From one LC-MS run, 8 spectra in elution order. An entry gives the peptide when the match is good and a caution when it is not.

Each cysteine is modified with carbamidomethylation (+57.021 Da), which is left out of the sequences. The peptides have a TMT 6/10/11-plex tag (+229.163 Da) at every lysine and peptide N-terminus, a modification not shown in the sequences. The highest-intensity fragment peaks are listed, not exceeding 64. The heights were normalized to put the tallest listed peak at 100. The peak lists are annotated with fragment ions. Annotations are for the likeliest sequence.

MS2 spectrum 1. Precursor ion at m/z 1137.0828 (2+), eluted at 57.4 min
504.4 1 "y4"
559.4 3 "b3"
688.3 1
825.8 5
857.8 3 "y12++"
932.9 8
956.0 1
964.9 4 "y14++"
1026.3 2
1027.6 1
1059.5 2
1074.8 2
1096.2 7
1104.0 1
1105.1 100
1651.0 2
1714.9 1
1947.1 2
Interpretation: DVDEAYM[Oxidation]NKVELESR as its M+1 isotope
Posterior probability: 0.85
Not ruled out: n/a
Bond coverage: 3 of 14; Precursor neutral mass: 2272.151 Da (M+1 peak); Order not shown by the fragments: V2-D3, E4-E11, L12-R15

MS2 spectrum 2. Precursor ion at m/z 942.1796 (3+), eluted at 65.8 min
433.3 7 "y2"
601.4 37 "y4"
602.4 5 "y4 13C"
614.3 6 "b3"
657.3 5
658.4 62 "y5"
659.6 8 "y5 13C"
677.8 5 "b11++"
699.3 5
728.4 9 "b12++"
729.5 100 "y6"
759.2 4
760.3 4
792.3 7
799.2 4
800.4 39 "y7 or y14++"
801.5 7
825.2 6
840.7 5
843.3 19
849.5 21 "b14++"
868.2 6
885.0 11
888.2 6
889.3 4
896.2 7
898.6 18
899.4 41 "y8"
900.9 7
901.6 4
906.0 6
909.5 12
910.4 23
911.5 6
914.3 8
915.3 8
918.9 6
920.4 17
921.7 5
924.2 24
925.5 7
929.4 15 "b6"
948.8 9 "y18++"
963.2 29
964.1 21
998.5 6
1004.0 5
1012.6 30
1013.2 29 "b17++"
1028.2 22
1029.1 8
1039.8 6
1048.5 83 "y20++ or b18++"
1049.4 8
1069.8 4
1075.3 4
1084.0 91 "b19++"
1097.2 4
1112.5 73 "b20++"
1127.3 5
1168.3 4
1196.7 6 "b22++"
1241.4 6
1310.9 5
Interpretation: RVEN[Deamidated]SIPAAGETQNVEVAAGPAGK
Posterior probability: 0.55
Not ruled out: RVENSIPAAGETQN[Deamidated]VEVAAGPAGK [0.10]; RVENSIPAAGETQ[Deamidated]NVEVAAGPAGK [0.10]
These differ only in where the modification sits.
Precursor neutral mass: 2823.517 Da

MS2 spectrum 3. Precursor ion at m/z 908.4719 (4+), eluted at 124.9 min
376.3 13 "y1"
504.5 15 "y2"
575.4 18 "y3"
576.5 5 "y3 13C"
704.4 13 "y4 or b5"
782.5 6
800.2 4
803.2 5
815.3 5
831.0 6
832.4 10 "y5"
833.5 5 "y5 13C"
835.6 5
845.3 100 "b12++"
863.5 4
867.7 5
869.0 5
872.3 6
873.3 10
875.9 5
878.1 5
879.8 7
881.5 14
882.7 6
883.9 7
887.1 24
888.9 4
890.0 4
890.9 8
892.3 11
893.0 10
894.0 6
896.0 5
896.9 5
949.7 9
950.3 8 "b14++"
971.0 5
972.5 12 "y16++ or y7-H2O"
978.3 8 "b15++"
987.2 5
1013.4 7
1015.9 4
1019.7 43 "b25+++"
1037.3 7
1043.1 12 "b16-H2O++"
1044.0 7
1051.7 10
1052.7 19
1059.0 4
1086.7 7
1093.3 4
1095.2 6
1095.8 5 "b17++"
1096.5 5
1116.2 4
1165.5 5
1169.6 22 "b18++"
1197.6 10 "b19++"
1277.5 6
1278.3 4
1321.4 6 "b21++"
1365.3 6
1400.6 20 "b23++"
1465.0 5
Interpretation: SQSN[Deamidated]GVLATENKPLGFSFGCSSAQEAQK
Posterior probability: 0.90
Not ruled out: SQ[Deamidated]SNGVLATENKPLGFSFGCSSAQEAQK [0.05]
These differ only in where the modification sits.
Bond coverage: 11 of 27; Precursor neutral mass: 3629.858 Da; Order not shown by the fragments: S1-K12, P13-L14, F16-S17, C20-S21, S22-A23, Q24-E25

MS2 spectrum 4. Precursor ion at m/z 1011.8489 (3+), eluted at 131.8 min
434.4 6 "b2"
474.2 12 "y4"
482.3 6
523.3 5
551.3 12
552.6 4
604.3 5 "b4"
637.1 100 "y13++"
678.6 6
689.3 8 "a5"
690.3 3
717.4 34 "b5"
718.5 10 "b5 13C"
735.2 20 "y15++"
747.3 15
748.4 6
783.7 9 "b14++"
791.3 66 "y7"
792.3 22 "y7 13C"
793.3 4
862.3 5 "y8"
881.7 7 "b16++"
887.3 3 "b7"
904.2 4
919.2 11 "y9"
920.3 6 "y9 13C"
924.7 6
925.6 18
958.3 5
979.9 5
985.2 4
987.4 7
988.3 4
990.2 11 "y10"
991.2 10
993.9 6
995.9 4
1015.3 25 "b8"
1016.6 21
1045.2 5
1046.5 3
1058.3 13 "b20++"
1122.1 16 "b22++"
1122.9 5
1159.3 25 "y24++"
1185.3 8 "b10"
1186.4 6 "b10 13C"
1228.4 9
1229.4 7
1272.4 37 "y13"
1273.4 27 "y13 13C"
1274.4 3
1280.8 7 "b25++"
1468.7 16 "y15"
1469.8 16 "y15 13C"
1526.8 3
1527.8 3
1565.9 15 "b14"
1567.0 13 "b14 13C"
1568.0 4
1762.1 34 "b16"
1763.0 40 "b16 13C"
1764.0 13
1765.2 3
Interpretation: GFP[Oxidation]GLP[Oxidation]GQP[Oxidation]GPP[Oxidation]GLPVPGQAGAP[Oxidation]GFP[Oxidation]GER
Posterior probability: 0.65
Not ruled out: n/a
Precursor neutral mass: 3032.525 Da

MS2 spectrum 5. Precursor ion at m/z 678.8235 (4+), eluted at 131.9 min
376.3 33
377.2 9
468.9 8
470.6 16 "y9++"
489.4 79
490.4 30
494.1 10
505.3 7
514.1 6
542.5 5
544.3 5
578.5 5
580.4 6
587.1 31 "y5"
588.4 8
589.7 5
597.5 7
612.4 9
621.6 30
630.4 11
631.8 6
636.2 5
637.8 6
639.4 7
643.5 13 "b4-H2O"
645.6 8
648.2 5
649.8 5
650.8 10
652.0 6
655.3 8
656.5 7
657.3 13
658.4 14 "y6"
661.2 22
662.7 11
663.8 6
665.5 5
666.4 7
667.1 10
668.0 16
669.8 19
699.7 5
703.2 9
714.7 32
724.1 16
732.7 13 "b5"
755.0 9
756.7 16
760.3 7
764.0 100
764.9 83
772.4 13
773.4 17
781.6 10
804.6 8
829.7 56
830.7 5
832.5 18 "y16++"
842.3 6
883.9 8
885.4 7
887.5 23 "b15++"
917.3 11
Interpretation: NVMSAFGLTDDQVSGPPSAPAEDR plus a sodium ion in place of a proton (+21.982 Da), site not determined
Posterior probability: 0.90
Not ruled out: n/a
Precursor neutral mass: 2711.265 Da

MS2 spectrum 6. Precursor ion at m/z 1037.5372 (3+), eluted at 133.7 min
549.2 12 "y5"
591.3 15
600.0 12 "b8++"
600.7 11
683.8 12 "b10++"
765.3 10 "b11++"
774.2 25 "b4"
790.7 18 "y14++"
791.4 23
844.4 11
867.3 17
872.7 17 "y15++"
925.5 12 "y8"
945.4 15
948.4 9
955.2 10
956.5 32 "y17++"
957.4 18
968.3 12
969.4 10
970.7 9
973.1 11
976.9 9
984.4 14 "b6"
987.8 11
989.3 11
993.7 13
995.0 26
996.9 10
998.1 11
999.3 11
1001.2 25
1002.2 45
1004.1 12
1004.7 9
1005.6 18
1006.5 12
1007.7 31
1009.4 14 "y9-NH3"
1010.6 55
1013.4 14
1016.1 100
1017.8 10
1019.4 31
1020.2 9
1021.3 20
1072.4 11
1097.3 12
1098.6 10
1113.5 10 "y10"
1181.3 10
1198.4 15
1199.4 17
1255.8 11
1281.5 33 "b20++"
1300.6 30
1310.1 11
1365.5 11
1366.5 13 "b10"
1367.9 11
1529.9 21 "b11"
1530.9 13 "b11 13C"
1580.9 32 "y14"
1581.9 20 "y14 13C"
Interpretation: YHLMPIITPAYPQQNSTYNVSVSTR as its M+1 isotope
Posterior probability: 0.55
Not ruled out: YHLMPIITPAYPQQN[Deamidated]STYNVSVSTR [0.05]
Precursor neutral mass: 3109.590 Da (M+1 peak)

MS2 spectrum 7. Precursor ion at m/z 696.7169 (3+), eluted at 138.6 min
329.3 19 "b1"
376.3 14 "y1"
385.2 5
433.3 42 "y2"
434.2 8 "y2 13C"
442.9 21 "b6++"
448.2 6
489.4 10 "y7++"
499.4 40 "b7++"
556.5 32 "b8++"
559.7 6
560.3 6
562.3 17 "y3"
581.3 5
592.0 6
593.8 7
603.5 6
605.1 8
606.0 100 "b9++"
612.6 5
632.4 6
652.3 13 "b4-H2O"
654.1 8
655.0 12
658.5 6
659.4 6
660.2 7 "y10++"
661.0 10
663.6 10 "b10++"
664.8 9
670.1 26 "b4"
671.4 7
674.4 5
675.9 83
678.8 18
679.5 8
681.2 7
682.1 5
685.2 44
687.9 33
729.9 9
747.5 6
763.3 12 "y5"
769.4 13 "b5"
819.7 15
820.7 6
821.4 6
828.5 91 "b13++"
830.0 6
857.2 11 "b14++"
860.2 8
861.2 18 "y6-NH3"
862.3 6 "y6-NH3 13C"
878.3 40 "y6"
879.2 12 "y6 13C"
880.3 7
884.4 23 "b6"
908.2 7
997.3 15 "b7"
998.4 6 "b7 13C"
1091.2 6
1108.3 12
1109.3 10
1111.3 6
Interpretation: VPPFVDLNVN[Deamidated]SNEGK
Posterior probability: 0.98
Not ruled out: n/a
Bond coverage: 11 of 14; Precursor neutral mass: 2087.129 Da; Order not shown by the fragments: P2-F4, S11-N12

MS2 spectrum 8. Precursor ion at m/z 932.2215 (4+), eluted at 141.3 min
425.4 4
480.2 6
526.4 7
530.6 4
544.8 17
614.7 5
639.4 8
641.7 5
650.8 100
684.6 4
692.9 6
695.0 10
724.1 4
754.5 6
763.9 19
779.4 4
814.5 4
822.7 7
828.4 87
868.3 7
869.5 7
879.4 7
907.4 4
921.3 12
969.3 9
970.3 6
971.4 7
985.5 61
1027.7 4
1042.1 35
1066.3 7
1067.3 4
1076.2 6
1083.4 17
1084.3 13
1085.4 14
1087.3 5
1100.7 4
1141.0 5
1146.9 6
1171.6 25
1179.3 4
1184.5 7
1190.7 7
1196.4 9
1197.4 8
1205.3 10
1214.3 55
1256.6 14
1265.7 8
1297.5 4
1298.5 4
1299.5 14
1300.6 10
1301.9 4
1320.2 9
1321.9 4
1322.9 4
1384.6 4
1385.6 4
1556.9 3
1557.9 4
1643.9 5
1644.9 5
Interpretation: no peptide assigned
Precursor neutral mass: 3724.857 Da

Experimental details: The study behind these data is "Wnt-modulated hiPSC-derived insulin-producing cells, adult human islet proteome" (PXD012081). Sample source (organism): Homo sapiens. Conditions of this sample: run type: fraction series; material: hiPSC-derived pancreatic endocrine cells and adult pancreatic islets (mixed in TMT pool); extract: basic pH reversed-phase peptide fraction. Cleaved with trypsin. Instrument: Orbitrap Fusion, CID. MS2 resolution: low (0.5 m/z tolerance).